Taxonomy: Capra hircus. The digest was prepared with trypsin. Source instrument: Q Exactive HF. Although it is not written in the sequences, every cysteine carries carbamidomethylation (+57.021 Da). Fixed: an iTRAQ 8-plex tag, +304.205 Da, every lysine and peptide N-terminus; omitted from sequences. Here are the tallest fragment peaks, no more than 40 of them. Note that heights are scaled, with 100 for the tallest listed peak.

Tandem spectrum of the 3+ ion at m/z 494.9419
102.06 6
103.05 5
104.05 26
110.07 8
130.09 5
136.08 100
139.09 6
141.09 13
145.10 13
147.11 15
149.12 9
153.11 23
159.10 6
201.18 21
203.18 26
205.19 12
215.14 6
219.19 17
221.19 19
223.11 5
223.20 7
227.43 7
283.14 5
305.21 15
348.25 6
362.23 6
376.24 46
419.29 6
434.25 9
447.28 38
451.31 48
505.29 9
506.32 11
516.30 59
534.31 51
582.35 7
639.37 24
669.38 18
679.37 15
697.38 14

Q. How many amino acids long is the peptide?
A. The peptide is 8 residues long.

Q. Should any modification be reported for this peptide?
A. No, none.

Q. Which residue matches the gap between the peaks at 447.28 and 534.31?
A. The interval measures 87.03 and matches serine (S), residue mass 87.03.

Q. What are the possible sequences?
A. AASYFGMK
Confidence: near certain, 99%

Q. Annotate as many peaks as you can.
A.
451.31 → y1
582.35 → y2
639.37 → y3
376.24 → b1
447.28 → b2
534.31 → b3
697.38 → b4
516.30 → b3-H2O
679.37 → b4-H2O
348.25 → a1
419.29 → a2
506.32 → a3
669.38 → a4
104.05 → immonium M
136.08 → immonium Y
305.21 → tag ion

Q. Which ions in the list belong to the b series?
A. b1, b2, b3 and b4.

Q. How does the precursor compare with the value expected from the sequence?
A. m/z calculated: 494.9460. Resulting error: -8.3 ppm.

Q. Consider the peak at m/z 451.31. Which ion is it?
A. m/z 451.31 is due to y1, that is, the last residue (K), charge 1+.